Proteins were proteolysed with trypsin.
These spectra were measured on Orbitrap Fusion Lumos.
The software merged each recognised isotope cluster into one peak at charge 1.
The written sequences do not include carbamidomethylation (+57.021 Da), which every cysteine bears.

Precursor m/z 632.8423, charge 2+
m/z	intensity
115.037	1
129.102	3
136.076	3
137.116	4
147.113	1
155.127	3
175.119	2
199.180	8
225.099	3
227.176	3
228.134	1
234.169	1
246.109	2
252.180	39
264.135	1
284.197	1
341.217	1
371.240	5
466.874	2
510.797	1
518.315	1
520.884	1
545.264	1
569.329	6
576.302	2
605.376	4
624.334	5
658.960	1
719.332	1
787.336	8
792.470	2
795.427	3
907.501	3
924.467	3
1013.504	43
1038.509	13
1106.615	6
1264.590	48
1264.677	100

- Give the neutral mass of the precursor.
  A neutral mass of 1263.670 Da follows from (m/z − 1.00728) × 2.

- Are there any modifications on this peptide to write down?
  Yes, it has a heavy SILAC label on K6 and a heavy SILAC label on K10.

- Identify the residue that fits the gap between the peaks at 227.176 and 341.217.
  It works out to 114.041, which fits asparagine (N) (residue mass 114.043).

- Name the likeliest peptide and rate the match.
  LINEYK(+8)EDPK(+8)
Conf.: 99%

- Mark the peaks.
  136.076 imm Y
137.116 y1-H2O+
155.127 y1+
199.180 a2+
227.176 b2+
234.169 y2-H2O+
252.180 y2+
341.217 b3+
576.302 y9++
624.334 prec-NH3++
795.427 y6+
924.467 y7+
1013.504 b8+
1038.509 y8+
1264.677 prec+

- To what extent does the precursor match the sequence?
  Theoretical m/z = 632.8414, thus error = +1.5 ppm.

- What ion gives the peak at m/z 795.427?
  At m/z 795.427 the ion is y6+, which denotes the last 6 residues (YKEDPK), charge 1+.

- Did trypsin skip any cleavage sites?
  None present.

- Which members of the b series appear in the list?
  b2, b3 and b8.